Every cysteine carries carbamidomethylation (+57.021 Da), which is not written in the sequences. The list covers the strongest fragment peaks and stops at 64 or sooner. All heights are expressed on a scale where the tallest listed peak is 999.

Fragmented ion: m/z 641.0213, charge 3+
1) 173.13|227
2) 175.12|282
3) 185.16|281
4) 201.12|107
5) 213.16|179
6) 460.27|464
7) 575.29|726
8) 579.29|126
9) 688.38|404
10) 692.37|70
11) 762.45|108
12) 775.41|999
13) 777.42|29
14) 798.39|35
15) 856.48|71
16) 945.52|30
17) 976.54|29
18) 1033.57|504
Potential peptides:
  VLLLHGEVDGLSLDWVR: confident
Modifications: none
Error: -2.5 ppm
Explained intensity: 93%
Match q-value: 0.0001
Protein's organism: Pseudomonas putida
Measured neutral mass: 1920.042 Da
Order taken from the database: V1-L2, L3-E7, V8-D9, W15-V16
Identified fragments: 173.13 is internal-LS-28, 175.12 is y1, 185.16 is a2, 201.12 is internal-LS, 213.16 is b2, 460.27 is y3, 575.29 is y4, 688.38 is y5, 762.45 is b7, 775.41 is y6, 945.52 is y8, 976.54 is b9, 1033.57 is b10

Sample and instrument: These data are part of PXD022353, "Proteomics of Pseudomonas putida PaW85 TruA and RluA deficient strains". Sample organism: Pseudomonas putida KT2440. The sample: strain: PaW85 (KT2440 isogenic); material: whole cells; genotype: wild type; medium: M9 glucose + casamino acids; time: mid-log phase. The protein sample was treated with trypsin for digestion. Recorded on LTQ Orbitrap XL.